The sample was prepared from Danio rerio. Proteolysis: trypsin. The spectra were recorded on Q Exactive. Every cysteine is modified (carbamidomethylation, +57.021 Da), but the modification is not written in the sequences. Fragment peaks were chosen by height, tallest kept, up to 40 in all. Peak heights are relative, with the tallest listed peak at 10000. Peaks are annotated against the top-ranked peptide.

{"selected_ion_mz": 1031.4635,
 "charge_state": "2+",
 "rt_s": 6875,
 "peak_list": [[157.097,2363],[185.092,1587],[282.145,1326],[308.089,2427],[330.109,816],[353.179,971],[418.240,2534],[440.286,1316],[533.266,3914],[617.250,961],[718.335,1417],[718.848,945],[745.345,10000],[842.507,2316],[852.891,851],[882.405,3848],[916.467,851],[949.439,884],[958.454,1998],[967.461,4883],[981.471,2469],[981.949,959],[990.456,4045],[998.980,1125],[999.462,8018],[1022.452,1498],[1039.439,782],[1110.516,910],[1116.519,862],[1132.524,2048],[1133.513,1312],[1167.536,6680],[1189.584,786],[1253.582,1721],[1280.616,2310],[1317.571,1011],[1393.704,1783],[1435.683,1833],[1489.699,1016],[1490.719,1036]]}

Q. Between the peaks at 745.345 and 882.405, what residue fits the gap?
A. The peaks are 137.060 apart, matching histidine (H) with residue mass 137.059.

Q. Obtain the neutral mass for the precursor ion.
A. (m/z − 1.00728) × 2 = 2060.912 Da.

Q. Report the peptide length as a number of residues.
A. 18 residues.

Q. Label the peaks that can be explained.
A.
y3+ +RDK: 418.240
y4+ +D: 533.266
y6+ +PD: 745.345
y7+ +H: 882.405
y8+ +V: 981.471
y9+ +E: 1110.516
y10+ +G: 1167.536
y11+ +I: 1280.616
y12+ +L: 1393.704
b12+: 1317.571
b3-H2O+: 330.109
b11-CH4SO+: 1116.519
b12-CH4SO+: 1253.582
precursor-CH4SO++: 999.462
precursor-H2O++: 1022.452

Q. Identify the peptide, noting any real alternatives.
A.
- EM[Oxidation]ASSM[Oxidation]LIGEVHPDDRDK - 99%